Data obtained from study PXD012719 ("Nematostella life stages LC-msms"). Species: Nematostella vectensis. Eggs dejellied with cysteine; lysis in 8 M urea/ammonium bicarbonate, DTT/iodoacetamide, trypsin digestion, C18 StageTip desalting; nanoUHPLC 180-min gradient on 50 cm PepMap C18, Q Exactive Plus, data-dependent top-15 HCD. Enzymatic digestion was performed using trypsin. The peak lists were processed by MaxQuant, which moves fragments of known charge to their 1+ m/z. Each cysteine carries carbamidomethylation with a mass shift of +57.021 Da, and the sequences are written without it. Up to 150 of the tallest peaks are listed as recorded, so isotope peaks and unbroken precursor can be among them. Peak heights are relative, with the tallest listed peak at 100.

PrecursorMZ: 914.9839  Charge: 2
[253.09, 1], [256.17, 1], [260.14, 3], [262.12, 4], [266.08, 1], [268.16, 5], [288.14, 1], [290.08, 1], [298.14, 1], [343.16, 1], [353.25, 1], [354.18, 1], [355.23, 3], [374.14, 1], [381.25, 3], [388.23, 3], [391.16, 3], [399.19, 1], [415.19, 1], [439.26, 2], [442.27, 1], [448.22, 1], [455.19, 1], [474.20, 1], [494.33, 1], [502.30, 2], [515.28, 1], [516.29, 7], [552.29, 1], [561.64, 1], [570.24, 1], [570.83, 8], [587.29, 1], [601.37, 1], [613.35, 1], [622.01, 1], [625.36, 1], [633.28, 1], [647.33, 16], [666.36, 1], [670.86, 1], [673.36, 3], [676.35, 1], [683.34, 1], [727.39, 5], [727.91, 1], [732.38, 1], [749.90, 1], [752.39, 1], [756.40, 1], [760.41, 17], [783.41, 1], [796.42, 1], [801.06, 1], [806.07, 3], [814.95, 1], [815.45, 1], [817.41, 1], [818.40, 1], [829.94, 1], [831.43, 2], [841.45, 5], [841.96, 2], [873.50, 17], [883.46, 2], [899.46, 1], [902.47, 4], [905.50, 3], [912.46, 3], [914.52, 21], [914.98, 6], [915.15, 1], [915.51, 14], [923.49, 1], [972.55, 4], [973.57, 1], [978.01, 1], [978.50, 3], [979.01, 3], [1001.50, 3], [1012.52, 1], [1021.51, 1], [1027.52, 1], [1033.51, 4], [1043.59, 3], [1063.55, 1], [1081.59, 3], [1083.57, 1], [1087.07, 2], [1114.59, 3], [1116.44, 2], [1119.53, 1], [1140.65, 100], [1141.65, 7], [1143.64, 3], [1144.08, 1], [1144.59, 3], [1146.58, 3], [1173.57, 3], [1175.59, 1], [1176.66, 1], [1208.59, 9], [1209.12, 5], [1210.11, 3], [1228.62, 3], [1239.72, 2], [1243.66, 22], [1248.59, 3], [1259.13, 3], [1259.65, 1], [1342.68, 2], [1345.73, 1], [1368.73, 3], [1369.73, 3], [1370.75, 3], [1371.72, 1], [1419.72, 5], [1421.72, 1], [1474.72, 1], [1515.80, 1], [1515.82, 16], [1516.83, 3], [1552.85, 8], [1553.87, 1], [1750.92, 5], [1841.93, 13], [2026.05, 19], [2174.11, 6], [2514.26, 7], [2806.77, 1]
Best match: (carb)-LVVFVTDAPFHLAGDGK [tentative, 40%]
Precursor neutral mass: 1827.953 Da
Interpreted peaks:
| m/z | ion |
|---|---|
| 256.17 | b2 |
| 355.23 | b3 |
| 502.30 | b4 |
| 601.37 | b5 |
| 727.39 | b13^2 |
| 914.98 | precursor^2 |
| 923.49 | y9-18 |
| 1012.52 | y10 |
| 1114.59 | b10-18 |
| 1474.72 | y14 |